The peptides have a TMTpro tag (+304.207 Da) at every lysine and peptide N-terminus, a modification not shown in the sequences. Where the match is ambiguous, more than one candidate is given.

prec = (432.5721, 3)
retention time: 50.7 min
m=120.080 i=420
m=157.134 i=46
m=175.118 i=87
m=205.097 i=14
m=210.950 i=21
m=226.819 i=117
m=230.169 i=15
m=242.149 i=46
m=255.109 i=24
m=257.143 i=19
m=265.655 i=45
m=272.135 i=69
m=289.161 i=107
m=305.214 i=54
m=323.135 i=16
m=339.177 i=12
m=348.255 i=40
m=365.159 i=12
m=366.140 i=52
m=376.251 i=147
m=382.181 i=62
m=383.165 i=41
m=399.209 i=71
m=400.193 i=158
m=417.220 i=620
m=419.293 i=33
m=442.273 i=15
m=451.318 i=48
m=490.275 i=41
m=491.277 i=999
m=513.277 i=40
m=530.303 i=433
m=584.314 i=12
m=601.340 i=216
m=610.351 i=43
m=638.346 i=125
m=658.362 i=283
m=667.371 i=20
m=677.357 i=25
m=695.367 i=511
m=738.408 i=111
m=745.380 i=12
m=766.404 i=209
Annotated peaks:
175.118,y1 +R
289.161,y2 +N
417.220,y3 +Q
530.303,y4 +I
265.655,y4^2+
601.340,y5 +A
658.362,y6 +G
376.251,b1 +A
491.277,b2 +D
638.346,b3 +F
695.367,b4 +G
766.404,b5 +A
272.135,y2-NH3
399.209,y3-H2O
400.193,y3-NH3
513.277,y4-NH3
257.143,y4-NH3^2+
584.314,y5-NH3
677.357,b4-H2O
348.255,a1
610.351,a3
667.371,a4
738.408,a5
205.097,internal FG
242.149,internal IQ
120.080,imm F
305.214,intact tag
Assignment: ADFGAIQNR [high]
PTMs: only the fixed ones
Precursor error: -0.7 ppm
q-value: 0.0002
Taxon: Bdellovibrio bacteriovorus

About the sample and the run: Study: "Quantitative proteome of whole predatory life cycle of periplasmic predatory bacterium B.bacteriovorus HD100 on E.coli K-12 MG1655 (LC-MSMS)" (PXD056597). Sample origin: Bdellovibrio bacteriovorus HD100. The sample: strain: HD100 and K-12 MG1655; material: cell pellet; genotype: wild type; medium: Ca/HEPES buffer. The proteins had been digested by trypsin. The instrument used was Orbitrap Fusion Lumos.